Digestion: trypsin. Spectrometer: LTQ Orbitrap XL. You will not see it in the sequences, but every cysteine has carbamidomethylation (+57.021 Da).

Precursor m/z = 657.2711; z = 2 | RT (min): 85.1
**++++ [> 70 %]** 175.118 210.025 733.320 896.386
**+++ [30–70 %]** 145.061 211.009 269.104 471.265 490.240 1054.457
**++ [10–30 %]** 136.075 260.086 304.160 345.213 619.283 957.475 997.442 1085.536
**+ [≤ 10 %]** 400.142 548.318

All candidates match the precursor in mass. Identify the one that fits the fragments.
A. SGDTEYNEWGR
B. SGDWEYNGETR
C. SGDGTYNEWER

C

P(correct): 99%
Fragment ions: 175.118 = y1; 304.160 = y2; 490.240 = y3; 619.283 = y4; 733.320 = y5; 896.386 = y6; 997.442 = y7; 1054.457 = y8; 145.061 = b2; 260.086 = b3; 400.142 = b5-18; 136.075 = Y immonium